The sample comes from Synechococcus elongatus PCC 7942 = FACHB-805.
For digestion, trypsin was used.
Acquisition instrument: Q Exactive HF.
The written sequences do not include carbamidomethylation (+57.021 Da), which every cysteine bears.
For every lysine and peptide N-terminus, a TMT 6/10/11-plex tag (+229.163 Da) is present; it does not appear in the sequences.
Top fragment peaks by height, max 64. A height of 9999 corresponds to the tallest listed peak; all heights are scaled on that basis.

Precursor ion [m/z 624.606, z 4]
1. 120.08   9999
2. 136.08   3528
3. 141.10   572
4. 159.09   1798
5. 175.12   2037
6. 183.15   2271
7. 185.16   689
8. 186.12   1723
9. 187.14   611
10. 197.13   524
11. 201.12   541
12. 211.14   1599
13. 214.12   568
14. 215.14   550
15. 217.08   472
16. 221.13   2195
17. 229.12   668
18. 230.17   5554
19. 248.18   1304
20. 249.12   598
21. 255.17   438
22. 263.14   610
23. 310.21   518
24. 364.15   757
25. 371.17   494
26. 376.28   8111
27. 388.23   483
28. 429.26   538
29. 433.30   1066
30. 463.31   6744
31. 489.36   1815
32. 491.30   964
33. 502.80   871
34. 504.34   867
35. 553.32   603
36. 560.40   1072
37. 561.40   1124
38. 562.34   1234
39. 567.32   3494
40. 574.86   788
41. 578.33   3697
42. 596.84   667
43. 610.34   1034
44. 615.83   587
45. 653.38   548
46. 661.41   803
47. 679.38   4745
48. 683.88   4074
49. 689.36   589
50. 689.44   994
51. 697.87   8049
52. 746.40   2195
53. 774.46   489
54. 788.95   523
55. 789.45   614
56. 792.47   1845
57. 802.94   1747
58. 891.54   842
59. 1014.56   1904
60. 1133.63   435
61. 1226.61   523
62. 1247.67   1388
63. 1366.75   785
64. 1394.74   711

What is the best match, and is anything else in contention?
1) RLPNFFENFPIVLTDSK - 0.99

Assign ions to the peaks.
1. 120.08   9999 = Imm-F
2. 136.08   3528 = ?
3. 141.10   572 = ?
4. 159.09   1798 = ?
5. 175.12   2037 = ?
6. 183.15   2271 = internal LP-CO
7. 185.16   689 = ?
8. 186.12   1723 = ?
9. 187.14   611 = internal LT-CO
10. 197.13   524 = internal LT-H2O
11. 201.12   541 = ?
12. 211.14   1599 = internal LP
13. 214.12   568 = ?
14. 215.14   550 = internal LT
15. 217.08   472 = internal TD
16. 221.13   2195 = ?
17. 229.12   668 = ?
18. 230.17   5554 = cleaved tag
19. 248.18   1304 = ?
20. 249.12   598 = ?
21. 255.17   438 = ?
22. 263.14   610 = ?
23. 310.21   518 = internal PIV
24. 364.15   757 = ?
25. 371.17   494 = ?
26. 376.28   8111 = y1
27. 388.23   483 = ?
28. 429.26   538 = b5^2
29. 433.30   1066 = ?
30. 463.31   6744 = y2
31. 489.36   1815 = ?
32. 491.30   964 = ?
33. 502.80   871 = b6^2
34. 504.34   867 = ?
35. 553.32   603 = ?
36. 560.40   1072 = ?
37. 561.40   1124 = ?
38. 562.34   1234 = ?
39. 567.32   3494 = b7^2
40. 574.86   788 = ?
41. 578.33   3697 = y3
42. 596.84   667 = ?
43. 610.34   1034 = ?
44. 615.83   587 = b8-NH3^2
45. 653.38   548 = ?
46. 661.41   803 = ?
47. 679.38   4745 = y4
48. 683.88   4074 = ?
49. 689.36   589 = b9-NH3^2
50. 689.44   994 = ?
51. 697.87   8049 = b9^2
52. 746.40   2195 = b10^2
53. 774.46   489 = y5-H2O
54. 788.95   523 = ?
55. 789.45   614 = ?
56. 792.47   1845 = y5
57. 802.94   1747 = b11^2
58. 891.54   842 = y6
59. 1014.56   1904 = ?
60. 1133.63   435 = b7
61. 1226.61   523 = ?
62. 1247.67   1388 = b8
63. 1366.75   785 = a9
64. 1394.74   711 = b9

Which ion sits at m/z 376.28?
m/z: 376.28 | Ion: y1 | Description: the last residue (K), charge 1+

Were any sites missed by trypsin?
Cleavage was missed after R1, for a total of 1.